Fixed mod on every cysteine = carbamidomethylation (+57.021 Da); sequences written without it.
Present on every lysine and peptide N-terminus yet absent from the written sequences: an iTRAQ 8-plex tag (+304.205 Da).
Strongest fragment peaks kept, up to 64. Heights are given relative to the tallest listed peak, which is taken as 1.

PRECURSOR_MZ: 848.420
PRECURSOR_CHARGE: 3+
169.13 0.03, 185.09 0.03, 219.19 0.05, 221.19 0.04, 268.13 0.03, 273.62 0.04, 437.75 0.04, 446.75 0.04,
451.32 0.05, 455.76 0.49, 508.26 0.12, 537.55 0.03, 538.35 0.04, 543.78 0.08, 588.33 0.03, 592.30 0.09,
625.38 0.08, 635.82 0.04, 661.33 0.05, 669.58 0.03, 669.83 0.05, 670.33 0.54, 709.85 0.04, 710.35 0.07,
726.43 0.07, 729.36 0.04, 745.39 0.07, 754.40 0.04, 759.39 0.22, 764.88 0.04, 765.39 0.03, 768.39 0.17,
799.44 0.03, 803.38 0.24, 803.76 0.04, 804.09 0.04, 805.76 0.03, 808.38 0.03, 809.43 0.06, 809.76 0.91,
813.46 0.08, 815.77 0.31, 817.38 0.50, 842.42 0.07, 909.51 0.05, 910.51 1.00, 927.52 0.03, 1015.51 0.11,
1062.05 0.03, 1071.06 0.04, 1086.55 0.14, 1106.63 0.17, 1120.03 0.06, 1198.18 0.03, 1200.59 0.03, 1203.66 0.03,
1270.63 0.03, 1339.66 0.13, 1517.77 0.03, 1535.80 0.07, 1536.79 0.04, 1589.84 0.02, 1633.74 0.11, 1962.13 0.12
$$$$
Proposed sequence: YRFEDAPSS(ph)PVPSTSSK
Certainty: very high, 99%
Formula: C95[13C]14H172N27[15N]2O38P
Observed mass: 2542.238 Da
Order taken from the database: Y1-D5, P10-V11
Ions assigned: 451.32: y1 | 538.35: y2 | 625.38: y3 | 726.43: y4 | 813.46: y5 | 910.51: y6 | 455.76: y6++ | 1106.63: y8 | 729.36: y11++ | 764.88: y12++ | 1015.51: b5 | 508.26: b5++ | 1086.55: b6 | 543.78: b6++ | 592.30: b7++ | 1270.63: b8 | 635.82: b8++ | 1633.74: b11 | 817.38: b11++ | 446.75: y6-H2O++ | 588.33: y9-H3PO4++ | 1339.66: b9-H3PO4 | 670.33: b9-H3PO4++ | 768.39: b11-H3PO4++ | 808.38: b11-H2O++ | 815.77: p-H3PO4+++ | 842.42: p-H2O+++ | 185.09: PS internal | 765.39: y12++ iso1

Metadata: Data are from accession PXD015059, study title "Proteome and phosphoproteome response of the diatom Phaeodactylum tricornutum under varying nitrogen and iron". The specimen is from Phaeodactylum tricornutum. The diatom Phaeodactylum tricornutum was grown under varying iron levels over a diel cycle, or under short-term nitrogen changes with different nitrogen sources. The proteome and phosphoproteome were profiled with iTRAQ labelling to find phosphorylation changes tied to nutrient status. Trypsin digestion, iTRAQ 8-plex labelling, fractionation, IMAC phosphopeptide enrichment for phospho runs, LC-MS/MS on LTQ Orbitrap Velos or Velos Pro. Experimental condition: material: cells; fraction: fraction 1. For these measurements the instrument was LTQ Orbitrap Velos.